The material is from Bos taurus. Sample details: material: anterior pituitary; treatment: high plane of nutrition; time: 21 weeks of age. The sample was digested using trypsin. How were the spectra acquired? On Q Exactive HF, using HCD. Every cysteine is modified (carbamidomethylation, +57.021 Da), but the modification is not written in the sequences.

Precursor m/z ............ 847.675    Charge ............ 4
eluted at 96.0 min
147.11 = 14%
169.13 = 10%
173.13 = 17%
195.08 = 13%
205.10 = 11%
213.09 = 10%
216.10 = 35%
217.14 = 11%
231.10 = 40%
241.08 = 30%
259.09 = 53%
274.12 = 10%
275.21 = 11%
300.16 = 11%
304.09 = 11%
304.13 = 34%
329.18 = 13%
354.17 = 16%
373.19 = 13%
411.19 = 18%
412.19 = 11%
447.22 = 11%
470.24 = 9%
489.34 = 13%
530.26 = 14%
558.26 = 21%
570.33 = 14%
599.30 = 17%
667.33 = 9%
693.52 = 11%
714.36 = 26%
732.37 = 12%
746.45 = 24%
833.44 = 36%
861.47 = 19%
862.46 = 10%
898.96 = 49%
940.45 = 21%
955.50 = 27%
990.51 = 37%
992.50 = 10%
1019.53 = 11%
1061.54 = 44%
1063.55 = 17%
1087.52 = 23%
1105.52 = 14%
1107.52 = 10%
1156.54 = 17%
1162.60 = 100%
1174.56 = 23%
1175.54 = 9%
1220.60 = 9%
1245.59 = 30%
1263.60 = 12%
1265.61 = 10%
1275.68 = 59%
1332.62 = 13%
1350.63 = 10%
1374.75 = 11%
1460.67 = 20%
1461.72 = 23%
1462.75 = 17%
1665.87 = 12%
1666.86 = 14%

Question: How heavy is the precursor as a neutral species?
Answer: Computed: 3386.671 Da. Method: (m/z − 1.00728) × 4.

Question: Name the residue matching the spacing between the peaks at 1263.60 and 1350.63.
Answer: The match is serine (S): gap 87.03, residue mass 87.03.

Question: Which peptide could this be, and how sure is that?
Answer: EELGFRPEFSASQLMGFSVLTAEDQETLKK
Assignment confidence: near certain

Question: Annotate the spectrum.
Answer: y1 (147.11); int. GF (205.10); int. SQ (216.10); a2 (231.10); b2-H2O (241.08); b2 (259.09); y2 (275.21); int. ELG (300.16); int. SQL (329.18); b3-H2O (354.17); b4-H2O (411.19); int. ELGF (447.22); y4 (489.34); b5-H2O (558.26); b6-H2O (714.36); b6 (732.37); y6 (746.45); y15(2+) (833.44); y7 (861.47); y16(2+) (898.96); b8-H2O (940.45); y17(2+) (955.50); y8 (990.51); y18(2+) (1019.53); y9 (1061.54); b9-H2O (1087.52); b9 (1105.52); y10 (1162.60); b10-H2O (1174.56); b10-NH3 (1175.54); b11-H2O (1245.59); b11 (1263.60); y11 (1275.68); b12-H2O (1332.62); b12 (1350.63); y12 (1374.75); b13-H2O (1460.67); y15 (1665.87)

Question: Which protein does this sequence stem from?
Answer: Poly [ADP-ribose] polymerase (PARP1, A0A3Q1MVZ1), residues 171 to 200.

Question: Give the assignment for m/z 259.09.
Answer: The peak at m/z 259.09 is b2: the first 2 residues (EE), charge 1+.